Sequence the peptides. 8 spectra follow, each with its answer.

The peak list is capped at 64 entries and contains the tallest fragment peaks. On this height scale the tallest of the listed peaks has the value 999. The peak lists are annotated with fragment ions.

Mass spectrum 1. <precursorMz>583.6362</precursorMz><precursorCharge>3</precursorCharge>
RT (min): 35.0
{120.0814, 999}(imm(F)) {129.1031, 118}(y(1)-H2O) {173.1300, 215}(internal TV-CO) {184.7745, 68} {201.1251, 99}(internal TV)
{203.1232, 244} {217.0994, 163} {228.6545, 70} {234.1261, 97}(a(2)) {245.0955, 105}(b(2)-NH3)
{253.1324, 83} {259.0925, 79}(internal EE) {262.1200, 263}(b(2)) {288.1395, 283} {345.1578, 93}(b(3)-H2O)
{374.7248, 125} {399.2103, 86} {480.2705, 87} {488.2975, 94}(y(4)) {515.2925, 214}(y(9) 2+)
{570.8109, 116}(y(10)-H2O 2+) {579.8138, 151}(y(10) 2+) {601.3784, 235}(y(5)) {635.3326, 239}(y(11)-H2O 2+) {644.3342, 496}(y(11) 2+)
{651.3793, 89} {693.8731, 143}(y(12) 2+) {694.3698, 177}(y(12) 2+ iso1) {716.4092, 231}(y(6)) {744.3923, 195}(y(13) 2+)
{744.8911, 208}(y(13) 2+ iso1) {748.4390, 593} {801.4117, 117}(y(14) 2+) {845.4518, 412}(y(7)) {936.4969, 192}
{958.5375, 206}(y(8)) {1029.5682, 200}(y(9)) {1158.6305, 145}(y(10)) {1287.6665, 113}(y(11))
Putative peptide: FNTVEEAIEDIRQGK - 99%
Monoisotopic mass: 1747.8741 Da | Source protein: Riboflavin biosynthesis protein RibBA (ribBA, A0A1M6KFX9) | Protein positions: 5-19 | Neutral mass: 1747.887 Da

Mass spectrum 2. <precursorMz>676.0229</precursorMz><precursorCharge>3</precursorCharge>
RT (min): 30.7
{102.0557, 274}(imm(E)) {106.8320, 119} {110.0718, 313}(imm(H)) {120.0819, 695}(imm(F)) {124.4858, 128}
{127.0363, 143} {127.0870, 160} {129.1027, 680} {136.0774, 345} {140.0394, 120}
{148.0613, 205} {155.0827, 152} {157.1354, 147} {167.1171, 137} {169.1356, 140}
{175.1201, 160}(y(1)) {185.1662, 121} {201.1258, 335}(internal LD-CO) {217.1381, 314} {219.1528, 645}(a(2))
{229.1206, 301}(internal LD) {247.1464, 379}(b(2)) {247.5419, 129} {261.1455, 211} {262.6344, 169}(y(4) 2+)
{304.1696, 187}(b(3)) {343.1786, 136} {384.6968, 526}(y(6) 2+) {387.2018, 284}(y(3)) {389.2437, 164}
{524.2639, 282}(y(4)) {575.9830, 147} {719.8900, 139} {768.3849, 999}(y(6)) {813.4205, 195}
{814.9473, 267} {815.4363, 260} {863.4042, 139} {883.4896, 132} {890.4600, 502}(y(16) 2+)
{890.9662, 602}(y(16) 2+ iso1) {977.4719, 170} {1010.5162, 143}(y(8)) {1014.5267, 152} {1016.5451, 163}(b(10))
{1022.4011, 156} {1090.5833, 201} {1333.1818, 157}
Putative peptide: FVGVGEKLDALEPFHPDR - 90%
Monoisotopic mass: 2025.0320 Da | Neutral mass: 2025.047 Da

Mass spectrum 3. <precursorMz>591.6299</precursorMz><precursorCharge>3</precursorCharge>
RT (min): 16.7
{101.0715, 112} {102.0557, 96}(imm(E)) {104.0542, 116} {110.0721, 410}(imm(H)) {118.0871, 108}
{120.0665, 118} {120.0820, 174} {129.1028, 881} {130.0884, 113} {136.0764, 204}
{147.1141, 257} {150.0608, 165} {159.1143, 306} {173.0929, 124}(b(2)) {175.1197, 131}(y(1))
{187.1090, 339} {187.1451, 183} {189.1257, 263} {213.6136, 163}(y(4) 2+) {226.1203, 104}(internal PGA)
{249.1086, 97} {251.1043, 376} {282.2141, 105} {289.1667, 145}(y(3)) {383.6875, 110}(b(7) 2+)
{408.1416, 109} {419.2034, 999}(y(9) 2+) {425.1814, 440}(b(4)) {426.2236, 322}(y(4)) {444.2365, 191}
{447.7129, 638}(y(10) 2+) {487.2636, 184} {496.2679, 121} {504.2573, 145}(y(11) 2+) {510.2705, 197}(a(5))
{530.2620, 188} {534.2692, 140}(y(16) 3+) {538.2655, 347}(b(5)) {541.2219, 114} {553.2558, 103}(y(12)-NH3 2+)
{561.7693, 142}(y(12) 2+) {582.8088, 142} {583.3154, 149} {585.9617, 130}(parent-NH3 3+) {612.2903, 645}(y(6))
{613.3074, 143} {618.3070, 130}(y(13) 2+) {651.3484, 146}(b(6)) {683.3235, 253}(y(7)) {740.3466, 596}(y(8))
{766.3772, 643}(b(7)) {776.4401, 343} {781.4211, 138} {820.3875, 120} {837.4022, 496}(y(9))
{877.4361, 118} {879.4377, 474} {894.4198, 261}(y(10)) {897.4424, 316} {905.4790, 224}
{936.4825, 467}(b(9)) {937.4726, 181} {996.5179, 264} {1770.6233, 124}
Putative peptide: TADHIIDIGPGAGEHGGR - 99%
Monoisotopic mass: 1771.8602 Da | Source protein: UvrABC system protein A (uvrA, A0A1M6C3E3) | Protein positions: 550-567 | Neutral mass: 1771.868 Da

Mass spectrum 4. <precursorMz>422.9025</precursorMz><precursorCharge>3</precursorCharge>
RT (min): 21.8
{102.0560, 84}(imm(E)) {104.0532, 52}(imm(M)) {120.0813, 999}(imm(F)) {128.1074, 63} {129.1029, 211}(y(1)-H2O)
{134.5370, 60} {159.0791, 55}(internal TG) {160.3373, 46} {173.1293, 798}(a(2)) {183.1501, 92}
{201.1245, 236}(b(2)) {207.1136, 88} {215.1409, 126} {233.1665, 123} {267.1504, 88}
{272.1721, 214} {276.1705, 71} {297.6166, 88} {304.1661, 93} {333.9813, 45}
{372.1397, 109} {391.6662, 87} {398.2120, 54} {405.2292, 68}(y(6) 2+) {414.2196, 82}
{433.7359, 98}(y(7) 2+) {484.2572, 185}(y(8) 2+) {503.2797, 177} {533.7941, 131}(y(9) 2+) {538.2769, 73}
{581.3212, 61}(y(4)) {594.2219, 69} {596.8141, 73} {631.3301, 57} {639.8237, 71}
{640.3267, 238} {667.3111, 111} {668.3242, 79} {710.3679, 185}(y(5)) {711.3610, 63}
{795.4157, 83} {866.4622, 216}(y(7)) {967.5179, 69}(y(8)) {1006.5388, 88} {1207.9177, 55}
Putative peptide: TVVTGVEMFRK - 99%
Monoisotopic mass: 1265.6802 Da | Neutral mass: 1265.686 Da

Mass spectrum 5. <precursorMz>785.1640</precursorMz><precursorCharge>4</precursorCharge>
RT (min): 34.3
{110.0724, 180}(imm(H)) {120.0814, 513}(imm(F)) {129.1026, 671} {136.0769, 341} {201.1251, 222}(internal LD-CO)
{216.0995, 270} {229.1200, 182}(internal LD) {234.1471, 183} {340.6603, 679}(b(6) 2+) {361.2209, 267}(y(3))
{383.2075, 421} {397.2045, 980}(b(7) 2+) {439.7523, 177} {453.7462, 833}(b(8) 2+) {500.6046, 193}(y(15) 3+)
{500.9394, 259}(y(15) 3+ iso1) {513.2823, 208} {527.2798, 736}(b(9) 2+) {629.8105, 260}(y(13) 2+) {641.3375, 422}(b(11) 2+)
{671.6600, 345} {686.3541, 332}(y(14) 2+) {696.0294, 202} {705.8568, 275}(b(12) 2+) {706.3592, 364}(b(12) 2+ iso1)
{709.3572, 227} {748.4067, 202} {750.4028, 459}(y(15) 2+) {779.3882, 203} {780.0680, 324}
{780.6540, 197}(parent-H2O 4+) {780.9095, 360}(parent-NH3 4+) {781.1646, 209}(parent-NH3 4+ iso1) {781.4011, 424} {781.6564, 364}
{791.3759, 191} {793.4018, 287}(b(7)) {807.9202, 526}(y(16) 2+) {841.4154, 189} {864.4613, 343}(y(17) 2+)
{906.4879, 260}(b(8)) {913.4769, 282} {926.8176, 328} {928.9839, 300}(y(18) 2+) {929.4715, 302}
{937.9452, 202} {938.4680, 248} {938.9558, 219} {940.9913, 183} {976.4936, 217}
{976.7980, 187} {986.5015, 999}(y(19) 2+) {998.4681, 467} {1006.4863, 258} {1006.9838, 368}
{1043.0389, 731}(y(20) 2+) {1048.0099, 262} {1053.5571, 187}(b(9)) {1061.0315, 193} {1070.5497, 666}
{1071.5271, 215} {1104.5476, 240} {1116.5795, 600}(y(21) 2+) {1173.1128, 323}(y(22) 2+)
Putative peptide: RAEEHGIIFLDEIDKIASREGGAGPDVSR - 90%
Monoisotopic mass: 3136.5901 Da | Source protein: ATP-dependent protease ATPase subunit HslU (hslU, A0A1M6EY39) | Protein positions: 272-300 | Neutral mass: 3136.627 Da

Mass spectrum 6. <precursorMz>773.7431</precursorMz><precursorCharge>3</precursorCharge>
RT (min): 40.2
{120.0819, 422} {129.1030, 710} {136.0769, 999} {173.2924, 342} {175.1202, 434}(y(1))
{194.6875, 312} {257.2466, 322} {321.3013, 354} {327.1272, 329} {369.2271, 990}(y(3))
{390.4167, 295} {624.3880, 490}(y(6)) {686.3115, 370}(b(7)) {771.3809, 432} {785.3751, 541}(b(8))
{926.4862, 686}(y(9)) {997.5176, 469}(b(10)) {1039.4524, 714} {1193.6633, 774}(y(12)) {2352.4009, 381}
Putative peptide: EGEDIAAVIVEPVAGNMGVVPPR - 90%
Monoisotopic mass: 2318.1940 Da | Neutral mass: 2318.207 Da

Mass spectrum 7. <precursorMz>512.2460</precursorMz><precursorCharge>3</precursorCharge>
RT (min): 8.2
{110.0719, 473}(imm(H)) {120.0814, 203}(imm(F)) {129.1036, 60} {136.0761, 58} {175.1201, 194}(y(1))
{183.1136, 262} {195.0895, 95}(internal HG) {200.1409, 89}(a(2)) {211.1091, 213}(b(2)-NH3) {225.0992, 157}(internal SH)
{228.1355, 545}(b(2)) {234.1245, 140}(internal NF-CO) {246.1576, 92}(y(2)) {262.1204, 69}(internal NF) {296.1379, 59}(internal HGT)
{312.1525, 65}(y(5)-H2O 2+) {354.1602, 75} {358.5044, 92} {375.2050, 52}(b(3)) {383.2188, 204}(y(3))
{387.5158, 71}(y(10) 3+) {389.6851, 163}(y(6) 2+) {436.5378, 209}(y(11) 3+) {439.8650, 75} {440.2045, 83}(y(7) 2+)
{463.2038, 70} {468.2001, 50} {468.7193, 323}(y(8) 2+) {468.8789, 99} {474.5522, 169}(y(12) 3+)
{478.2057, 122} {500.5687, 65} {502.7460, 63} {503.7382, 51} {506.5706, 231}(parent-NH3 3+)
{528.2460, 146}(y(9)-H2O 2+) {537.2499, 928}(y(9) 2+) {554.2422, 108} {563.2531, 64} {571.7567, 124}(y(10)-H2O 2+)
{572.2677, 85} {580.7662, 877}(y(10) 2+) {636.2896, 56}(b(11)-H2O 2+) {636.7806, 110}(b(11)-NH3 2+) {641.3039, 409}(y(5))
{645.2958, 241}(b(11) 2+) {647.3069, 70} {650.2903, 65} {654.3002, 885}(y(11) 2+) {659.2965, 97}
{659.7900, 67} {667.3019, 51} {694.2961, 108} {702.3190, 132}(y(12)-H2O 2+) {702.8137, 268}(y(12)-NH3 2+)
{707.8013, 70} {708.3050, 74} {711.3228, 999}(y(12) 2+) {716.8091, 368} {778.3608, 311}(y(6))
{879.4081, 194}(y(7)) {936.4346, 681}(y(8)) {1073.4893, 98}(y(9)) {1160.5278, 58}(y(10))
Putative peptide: LNFSHGTHEEHAR - 99%
Monoisotopic mass: 1533.7073 Da | Neutral mass: 1533.716 Da

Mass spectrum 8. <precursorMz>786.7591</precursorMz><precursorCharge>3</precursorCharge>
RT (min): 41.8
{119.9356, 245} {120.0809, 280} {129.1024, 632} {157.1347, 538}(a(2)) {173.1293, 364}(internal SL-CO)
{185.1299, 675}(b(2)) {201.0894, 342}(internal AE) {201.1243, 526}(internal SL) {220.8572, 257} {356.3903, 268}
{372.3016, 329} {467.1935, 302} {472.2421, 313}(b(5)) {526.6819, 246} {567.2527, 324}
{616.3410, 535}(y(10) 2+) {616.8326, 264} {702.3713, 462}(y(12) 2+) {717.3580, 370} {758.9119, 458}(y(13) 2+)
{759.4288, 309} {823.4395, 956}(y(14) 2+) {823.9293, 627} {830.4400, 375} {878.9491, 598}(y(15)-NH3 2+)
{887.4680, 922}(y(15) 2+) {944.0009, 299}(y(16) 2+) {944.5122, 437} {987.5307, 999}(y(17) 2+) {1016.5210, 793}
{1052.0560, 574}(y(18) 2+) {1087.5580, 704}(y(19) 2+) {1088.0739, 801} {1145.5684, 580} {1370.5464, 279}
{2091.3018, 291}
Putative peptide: ALAESLQELGDLYIVAPDRER - 90%
Monoisotopic mass: 2357.2227 Da | Source protein: 5'-nucleotidase SurE (surE, A0A1M6DGQ6) | Protein positions: 18-38 | Neutral mass: 2357.255 Da

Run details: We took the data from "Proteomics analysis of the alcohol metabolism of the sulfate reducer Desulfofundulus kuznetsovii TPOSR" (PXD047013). The sample originates from Desulfofundulus sp. TPOSR. Proteins were proteolysed with trypsin. The fragmentation method was HCD, and the measurements were made on Orbitrap Exploris 480.